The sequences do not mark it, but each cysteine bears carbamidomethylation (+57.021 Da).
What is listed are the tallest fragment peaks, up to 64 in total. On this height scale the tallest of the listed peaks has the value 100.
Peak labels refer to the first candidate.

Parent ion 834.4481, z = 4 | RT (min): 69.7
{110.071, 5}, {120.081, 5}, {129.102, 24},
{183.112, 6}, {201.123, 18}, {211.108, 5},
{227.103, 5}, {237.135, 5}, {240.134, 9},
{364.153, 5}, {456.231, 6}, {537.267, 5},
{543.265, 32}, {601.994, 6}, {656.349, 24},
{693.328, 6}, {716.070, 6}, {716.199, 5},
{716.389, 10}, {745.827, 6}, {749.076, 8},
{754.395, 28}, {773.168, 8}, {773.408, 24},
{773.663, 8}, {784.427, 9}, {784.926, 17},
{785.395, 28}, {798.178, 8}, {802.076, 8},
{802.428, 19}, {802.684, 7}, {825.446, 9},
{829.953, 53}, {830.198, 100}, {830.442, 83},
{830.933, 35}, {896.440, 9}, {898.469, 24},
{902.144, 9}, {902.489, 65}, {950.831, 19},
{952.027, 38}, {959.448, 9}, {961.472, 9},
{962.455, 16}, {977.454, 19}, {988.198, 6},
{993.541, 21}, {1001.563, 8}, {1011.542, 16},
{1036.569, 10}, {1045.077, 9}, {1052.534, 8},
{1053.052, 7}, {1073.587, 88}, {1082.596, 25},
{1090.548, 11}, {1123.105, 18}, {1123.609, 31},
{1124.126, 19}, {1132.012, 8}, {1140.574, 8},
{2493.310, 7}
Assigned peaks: 110.071 (immonium H) | 120.081 (immonium F) | 129.102 (y1-H2O) | 201.123 (a2) | 211.108 (b2-H2O) | 237.135 (internal VH) | 537.267 (b9-NH3²⁺) | 601.994 (y15³⁺) | 716.070 (y19³⁺) | 749.076 (y20³⁺) | 754.395 (b20³⁺) | 784.427 (y13²⁺) | 825.446 (y14-NH3²⁺) | 829.953 (parent-H2O⁴⁺) | 830.198 (parent-NH3⁴⁺) | 830.442 (parent-NH3⁴⁺ isotope) | 902.489 (y15²⁺) | 950.831 (y25³⁺) | 952.027 (y16²⁺) | 959.448 (b8-H2O) | 977.454 (b8) | 993.541 (y26³⁺) | 1001.563 (y17²⁺) | 1036.569 (y18-NH3²⁺) | 1045.077 (y18²⁺) | 1053.052 (b19²⁺) | 1073.587 (y19²⁺) | 1090.548 (b9) | 1123.105 (y20²⁺) | 1123.609 (y20²⁺ isotope)
Proposed sequence: EVQKFTEDLVGSVVHVLSHRQELRGWTGK (high)
Modified residues: none
Molecular formula: C148H236N44O44
Calculated monoisotopic mass: 3333.7582 Da
Error: +1.5 ppm
Matched intensity: 62%
Cleavages seen: 12 of 28
Measured neutral mass: 3333.763 Da
Stretches of unproven order: E1-Q3, F5-D8, H15-V16, L17-H19, Q21-K29

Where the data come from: Species sampled: Homo sapiens. The proteins underwent trypsin digestion. Fragmentation was carried out by HCD.